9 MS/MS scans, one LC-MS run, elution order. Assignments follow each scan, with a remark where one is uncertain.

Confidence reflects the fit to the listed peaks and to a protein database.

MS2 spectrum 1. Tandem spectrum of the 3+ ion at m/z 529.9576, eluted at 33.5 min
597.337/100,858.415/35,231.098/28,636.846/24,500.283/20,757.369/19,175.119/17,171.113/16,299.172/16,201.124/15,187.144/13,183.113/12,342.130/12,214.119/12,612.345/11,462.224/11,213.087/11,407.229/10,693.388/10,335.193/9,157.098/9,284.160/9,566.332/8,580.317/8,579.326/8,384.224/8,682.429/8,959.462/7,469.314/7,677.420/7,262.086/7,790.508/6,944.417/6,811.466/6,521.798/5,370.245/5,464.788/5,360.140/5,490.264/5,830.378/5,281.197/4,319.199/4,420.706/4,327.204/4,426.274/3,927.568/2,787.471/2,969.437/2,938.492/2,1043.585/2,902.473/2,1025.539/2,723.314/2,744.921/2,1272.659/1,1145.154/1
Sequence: TTITEDHLKTISTK (fairly confident)
Mass error: -0.4 ppm
Cleavages seen: 7 of 13
Assigned peaks: [(335.193, "y3 +STK"), (677.420, "y6 +KTI"), (790.508, "y7 +L"), (927.568, "y8 +H"), (521.798, "y9++ +D"), (636.846, "y11++ +TE"), (693.388, "y12++ +I")]
Probably mixed in: VTTC[Carbamidomethyl]PPLDR [z=2] - y1 175.119, b2 201.124, y4 500.283, y5 597.337, y6 757.369, y7 858.415, y8 959.462

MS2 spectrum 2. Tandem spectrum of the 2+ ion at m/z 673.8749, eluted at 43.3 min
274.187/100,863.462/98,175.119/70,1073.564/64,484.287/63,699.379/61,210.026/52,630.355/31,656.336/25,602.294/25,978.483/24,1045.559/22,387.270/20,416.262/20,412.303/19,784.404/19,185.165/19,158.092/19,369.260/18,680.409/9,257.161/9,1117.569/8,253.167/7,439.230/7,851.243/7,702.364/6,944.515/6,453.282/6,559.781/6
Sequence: VLRDPVYTEVR (confident)
Mass error: -0.1 ppm
Cleavages seen: 6 of 10
Assigned peaks: [(175.119, "y1 +R"), (274.187, "y2 +V"), (863.462, "y7"), (978.483, "y8 +D"), (369.260, "b3 +VLR"), (484.287, "b4 +D"), (680.409, "b6 +PV"), (944.515, "b8 +YT"), (1073.564, "b9 +E"), (158.092, "y1-NH3"), (257.161, "y2-NH3"), (1117.569, "y9-NH3"), (185.165, "a2")]

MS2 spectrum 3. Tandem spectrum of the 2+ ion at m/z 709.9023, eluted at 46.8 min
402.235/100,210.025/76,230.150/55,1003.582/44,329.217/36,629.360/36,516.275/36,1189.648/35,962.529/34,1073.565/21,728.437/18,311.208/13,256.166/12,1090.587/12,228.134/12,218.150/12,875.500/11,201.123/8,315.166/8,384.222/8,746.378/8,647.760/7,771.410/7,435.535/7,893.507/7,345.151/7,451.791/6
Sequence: TKVQSFVLNPSAK (confident)
Mass error: -2.0 ppm
Cleavages seen: 9 of 12
Assigned peaks: [(218.150, "y2 +AK"), (402.235, "y4 +PS"), (516.275, "y5 +N"), (629.360, "y6 +L"), (728.437, "y7 +V"), (875.500, "y8 +F"), (962.529, "y9 +S"), (1090.587, "y10 +Q"), (1189.648, "y11 +V"), (230.150, "b2 +TK"), (329.217, "b3 +V"), (201.123, "y2-NH3"), (384.222, "y4-H2O"), (1073.565, "y10-NH3"), (311.208, "b3-H2O"), (228.134, "internal VQ"), (315.166, "internal VQS")]

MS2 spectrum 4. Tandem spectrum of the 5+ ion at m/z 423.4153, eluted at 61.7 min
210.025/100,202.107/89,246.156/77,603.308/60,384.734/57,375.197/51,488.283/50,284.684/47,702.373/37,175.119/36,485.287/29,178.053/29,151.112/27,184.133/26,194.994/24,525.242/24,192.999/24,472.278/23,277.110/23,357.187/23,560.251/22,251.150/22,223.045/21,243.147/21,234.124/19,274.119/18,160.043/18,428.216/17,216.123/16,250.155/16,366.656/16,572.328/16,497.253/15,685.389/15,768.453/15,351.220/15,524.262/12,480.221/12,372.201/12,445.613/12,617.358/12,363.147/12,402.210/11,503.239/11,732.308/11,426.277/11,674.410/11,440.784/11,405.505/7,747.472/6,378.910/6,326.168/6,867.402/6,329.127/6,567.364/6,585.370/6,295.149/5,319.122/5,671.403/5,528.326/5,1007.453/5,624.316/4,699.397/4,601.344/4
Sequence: QYLHVQDHDFKVDLEAR (fairly confident)
Mass error: +0.6 ppm
Cleavages seen: 6 of 16
Assigned peaks: [(175.119, "y1 +R"), (246.156, "y2 +A"), (375.197, "y3 +E"), (488.283, "y4 +L"), (603.308, "y5 +D"), (702.373, "y6 +V"), (357.187, "y3-H2O"), (274.119, "b2-H2O"), (524.262, "b4-H2O"), (525.242, "b4-NH3"), (624.316, "b5-NH3"), (867.402, "b7-NH3"), (560.251, "b9-NH3++"), (480.221, "internal HVQD")]

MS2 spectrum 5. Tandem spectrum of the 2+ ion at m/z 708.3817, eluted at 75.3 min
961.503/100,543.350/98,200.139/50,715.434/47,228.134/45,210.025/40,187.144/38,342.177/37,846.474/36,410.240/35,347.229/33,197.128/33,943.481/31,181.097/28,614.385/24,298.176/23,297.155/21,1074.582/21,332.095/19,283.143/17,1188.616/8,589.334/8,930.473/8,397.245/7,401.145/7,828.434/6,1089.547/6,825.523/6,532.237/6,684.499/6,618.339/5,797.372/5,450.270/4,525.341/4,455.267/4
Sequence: AGVNIDMTAPVTVK (confident)
Mass error: -0.1 ppm
Cleavages seen: 8 of 13
Assigned peaks: [(347.229, "y3 +TVK"), (543.350, "y5 +PV"), (614.385, "y6 +A"), (715.434, "y7 +T"), (846.474, "y8 +M"), (961.503, "y9 +D"), (1074.582, "y10 +I"), (228.134, "b3 +AGV"), (342.177, "b4 +N"), (525.341, "y5-H2O"), (200.139, "a3"), (197.128, "internal PV"), (298.176, "internal PVT"), (397.245, "internal PVTV")]

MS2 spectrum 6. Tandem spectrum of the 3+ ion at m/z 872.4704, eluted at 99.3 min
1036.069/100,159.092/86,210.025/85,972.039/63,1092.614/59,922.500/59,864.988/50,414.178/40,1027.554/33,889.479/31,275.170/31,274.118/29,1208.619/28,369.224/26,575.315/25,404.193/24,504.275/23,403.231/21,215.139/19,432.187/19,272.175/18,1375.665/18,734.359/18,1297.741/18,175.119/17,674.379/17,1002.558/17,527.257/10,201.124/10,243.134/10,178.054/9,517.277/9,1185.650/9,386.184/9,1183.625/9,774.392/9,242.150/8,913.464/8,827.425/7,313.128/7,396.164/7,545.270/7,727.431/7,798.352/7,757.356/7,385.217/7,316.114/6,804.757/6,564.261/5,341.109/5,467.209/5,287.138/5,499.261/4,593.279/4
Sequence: TGSWIQVDFQRPVVISQVATQGAK (confident)
Mass error: +1.0 ppm
Cleavages seen: 15 of 23
Assigned peaks: [(275.170, "y3 +GAK"), (403.231, "y4 +Q"), (504.275, "y5 +T"), (575.315, "y6 +A"), (674.379, "y7 +V"), (889.479, "y9 +SQ"), (1002.558, "y10 +I"), (1297.741, "y13 +PVV"), (727.431, "y14++ +R"), (864.988, "y16++ +FQ"), (922.500, "y17++ +D"), (972.039, "y18++ +V"), (1036.069, "y19++ +Q"), (1092.614, "y20++ +I"), (1185.650, "y21++ +W"), (432.187, "b4"), (545.270, "b5 +I"), (201.124, "y2-NH3"), (385.217, "y4-H2O"), (1027.554, "y19-NH3++"), (414.178, "b4-H2O"), (527.257, "b5-H2O"), (404.193, "a4"), (517.277, "a5"), (242.150, "internal IQ"), (274.118, "internal SW"), (159.092, "imm(W)")]

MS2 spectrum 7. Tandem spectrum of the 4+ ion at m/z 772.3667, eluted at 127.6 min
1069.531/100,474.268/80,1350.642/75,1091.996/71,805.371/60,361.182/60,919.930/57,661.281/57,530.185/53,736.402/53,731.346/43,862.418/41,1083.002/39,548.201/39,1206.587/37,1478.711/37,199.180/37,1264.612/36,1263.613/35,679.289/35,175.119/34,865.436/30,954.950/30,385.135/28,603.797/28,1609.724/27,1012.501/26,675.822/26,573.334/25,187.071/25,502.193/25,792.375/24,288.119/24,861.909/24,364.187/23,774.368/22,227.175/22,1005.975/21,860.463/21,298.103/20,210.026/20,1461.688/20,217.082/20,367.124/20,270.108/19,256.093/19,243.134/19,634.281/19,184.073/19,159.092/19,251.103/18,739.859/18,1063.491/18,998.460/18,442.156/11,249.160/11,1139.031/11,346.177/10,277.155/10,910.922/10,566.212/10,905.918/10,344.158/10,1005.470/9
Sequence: EGESYLLIGDTADLMQSGHGFEYVLGER (confident)
Mass error: +1.2 ppm
Cleavages seen: 20 of 27
Assigned peaks: [(175.119, "y1 +R"), (361.182, "y3 +GE"), (474.268, "y4 +L"), (573.334, "y5 +V"), (736.402, "y6 +Y"), (865.436, "y7 +E"), (1012.501, "y8 +F"), (1069.531, "y9 +G"), (1206.587, "y10 +H"), (603.797, "y10++"), (1263.613, "y11 +G"), (1350.642, "y12 +S"), (675.822, "y12++"), (1478.711, "y13 +Q"), (739.859, "y13++"), (1609.724, "y14 +M"), (805.371, "y14++"), (861.909, "y15++ +L"), (954.950, "y17++ +AD"), (1005.470, "y18++ +T"), (187.071, "b2 +EG"), (566.212, "b5 +ESY"), (679.289, "b6 +L"), (792.375, "b7 +L"), (344.158, "y3-NH3"), (1461.688, "y13-NH3"), (731.346, "y13-NH3++"), (910.922, "y16-NH3++"), (1139.031, "y21-H2O++"), (298.103, "b3-H2O"), (385.135, "b4-H2O"), (548.201, "b5-H2O"), (661.281, "b6-H2O"), (774.368, "b7-H2O"), (288.119, "a3"), (199.180, "internal LL-CO"), (217.082, "internal ES"), (227.175, "internal LL"), (249.160, "internal YL-CO"), (251.103, "internal SY"), (277.155, "internal YL"), (346.177, "internal SYL-H2O"), (364.187, "internal SYL"), (862.418, "y15++ M+1"), (1005.975, "y18++ M+1"), (1264.612, "y11 M+1")]

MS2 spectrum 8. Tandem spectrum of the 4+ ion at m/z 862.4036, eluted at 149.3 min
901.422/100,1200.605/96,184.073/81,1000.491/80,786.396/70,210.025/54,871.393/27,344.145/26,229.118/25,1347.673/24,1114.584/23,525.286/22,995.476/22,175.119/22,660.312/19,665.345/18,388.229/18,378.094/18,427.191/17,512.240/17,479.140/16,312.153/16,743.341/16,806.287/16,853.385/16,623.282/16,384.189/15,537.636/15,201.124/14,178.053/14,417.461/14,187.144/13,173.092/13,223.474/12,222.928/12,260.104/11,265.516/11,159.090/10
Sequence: QTVEAMQTILDDLTM[Oxidation]DDYFSIVDFNHNVR (leaning) / QTVEAM[Oxidation]QTILDDLTMDDYFSIVDFNHNVR (doubtful)
These differ only in where the modification sits.
Assigned peaks (first sequence): [(175.119, "y1 +R"), (388.229, "y3 +NV"), (525.286, "y4 +H"), (786.396, "y6 +FN"), (901.422, "y7 +D"), (1000.491, "y8 +V"), (1200.605, "y10 +SI"), (1347.673, "y11 +F"), (312.153, "b3-NH3"), (871.393, "b8-H2O"), (201.124, "internal TV"), (229.118, "internal VE"), (260.104, "internal MQ"), (344.145, "internal LDD"), (378.094, "internal M[Oxidation]DD"), (479.140, "internal TM[Oxidation]DD")]

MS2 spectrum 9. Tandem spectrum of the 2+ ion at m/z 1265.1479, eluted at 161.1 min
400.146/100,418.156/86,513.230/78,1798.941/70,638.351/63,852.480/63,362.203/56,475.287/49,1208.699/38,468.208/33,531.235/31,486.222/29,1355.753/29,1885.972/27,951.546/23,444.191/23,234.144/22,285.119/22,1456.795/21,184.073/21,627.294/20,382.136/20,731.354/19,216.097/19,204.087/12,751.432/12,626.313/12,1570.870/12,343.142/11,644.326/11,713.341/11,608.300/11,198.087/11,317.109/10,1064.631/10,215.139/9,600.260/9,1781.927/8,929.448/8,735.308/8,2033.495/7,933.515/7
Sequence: DSNTLLSPMNTFGSLVTLYLGASK (confident)
Mass error: -0.8 ppm
Cleavages seen: 16 of 23
Assigned peaks: [(234.144, "y2 +SK"), (362.203, "y4 +GA"), (475.287, "y5 +L"), (638.351, "y6 +Y"), (751.432, "y7 +L"), (852.480, "y8 +T"), (951.546, "y9 +V"), (1064.631, "y10 +L"), (1208.699, "y12 +GS"), (1355.753, "y13 +F"), (1456.795, "y14 +T"), (1798.941, "y17 +PMN"), (1885.972, "y18 +S"), (317.109, "b3 +DSN"), (418.156, "b4 +T"), (531.235, "b5 +L"), (644.326, "b6 +L"), (731.354, "b7 +S"), (1781.927, "y17-NH3"), (400.146, "b4-H2O"), (513.230, "b5-H2O"), (626.313, "b6-H2O"), (627.294, "b6-NH3"), (713.341, "b7-H2O"), (198.087, "internal NT-H2O"), (215.139, "internal TL"), (216.097, "internal NT"), (343.142, "internal PMN"), (444.191, "internal PMNT")]

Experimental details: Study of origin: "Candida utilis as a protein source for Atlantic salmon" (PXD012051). Sample: Salmo salar. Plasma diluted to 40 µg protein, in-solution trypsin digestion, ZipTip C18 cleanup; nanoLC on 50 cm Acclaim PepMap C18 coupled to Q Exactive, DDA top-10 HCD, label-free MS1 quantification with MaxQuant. The digesting enzyme was trypsin. Instrument of acquisition: Q Exactive.